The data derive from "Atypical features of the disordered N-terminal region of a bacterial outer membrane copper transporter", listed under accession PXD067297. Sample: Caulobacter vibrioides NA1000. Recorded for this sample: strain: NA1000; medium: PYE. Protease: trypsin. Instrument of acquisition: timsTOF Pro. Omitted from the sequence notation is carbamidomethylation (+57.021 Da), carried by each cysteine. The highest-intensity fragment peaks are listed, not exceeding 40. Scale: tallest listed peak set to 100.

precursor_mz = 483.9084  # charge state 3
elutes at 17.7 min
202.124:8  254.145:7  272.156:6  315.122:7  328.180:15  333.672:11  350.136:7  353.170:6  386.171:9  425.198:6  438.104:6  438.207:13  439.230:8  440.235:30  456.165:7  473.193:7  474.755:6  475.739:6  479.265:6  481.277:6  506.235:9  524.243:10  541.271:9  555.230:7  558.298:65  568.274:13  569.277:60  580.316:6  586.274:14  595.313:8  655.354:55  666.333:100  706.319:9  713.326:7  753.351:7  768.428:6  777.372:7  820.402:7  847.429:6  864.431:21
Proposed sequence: TGEQGLPTPEGAHR (90%)
Precursor mass error: +1.8 ppm; Bonds covered: 5 of 13; Source protein: Biofilm formation and stress response factor BsmA (CCNA_03153, A0A0H3CAW2)
Fragment assignments: {"666.333": "y6", "569.277": "y5", "440.235": "y4", "864.431": "y8", "586.274": "b6", "568.274": "b6-H2O", "333.672": "y6^2", "473.193": "b5", "456.165": "b5-NH3", "425.198": "internal PTPE"}